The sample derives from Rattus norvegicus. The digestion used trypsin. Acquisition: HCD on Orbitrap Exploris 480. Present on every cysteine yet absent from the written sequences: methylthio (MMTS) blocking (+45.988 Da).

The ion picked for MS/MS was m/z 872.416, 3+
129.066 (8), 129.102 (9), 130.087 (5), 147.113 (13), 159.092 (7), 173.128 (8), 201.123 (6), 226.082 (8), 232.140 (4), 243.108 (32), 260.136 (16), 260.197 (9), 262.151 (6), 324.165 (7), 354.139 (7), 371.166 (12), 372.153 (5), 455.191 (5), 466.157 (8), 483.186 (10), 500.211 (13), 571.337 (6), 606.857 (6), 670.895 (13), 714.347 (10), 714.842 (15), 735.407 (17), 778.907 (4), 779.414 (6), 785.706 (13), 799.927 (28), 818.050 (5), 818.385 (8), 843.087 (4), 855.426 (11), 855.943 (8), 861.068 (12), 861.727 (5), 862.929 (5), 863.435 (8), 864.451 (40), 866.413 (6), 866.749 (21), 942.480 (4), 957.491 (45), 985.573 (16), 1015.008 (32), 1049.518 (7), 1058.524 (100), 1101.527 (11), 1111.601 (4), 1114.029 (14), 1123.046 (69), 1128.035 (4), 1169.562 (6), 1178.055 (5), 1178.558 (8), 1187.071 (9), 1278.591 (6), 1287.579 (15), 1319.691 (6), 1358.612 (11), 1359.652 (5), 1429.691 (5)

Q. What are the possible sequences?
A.
1. AGNQESDWEEEQARPLGSTQAALK [0.99]

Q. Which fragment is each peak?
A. 129.066 [b2+]; 129.102 [y1-H2O+]; 130.087 [y1-NH3+]; 147.113 [y1+]; 159.092 [immonium W]; 226.082 [b3-NH3+]; 243.108 [b3+]; 260.197 [y2+]; 354.139 [b4-NH3+]; 371.166 [b4+]; 372.153 [int NQE]; 483.186 [b5-NH3+]; 500.211 [b5+]; 571.337 [y11++]; 606.857 [y12++]; 670.895 [y13++]; 735.407 [y14++]; 799.927 [y15++]; 855.943 [y16-NH3++]; 864.451 [y16++]; 866.413 [precursor-H2O+++]; 866.749 [precursor-NH3+++]; 957.491 [y17++]; 985.573 [y10+]; 1015.008 [y18++]; 1049.518 [y19-H2O++]; 1058.524 [y19++]; 1114.029 [y20-H2O++]; 1123.046 [y20++]; 1178.055 [y21-H2O++]; 1178.558 [y21-NH3++]; 1187.071 [y21++]

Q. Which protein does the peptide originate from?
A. Nuclear mitotic apparatus protein 1 (Numa1, F1LW91), residues 932 to 955.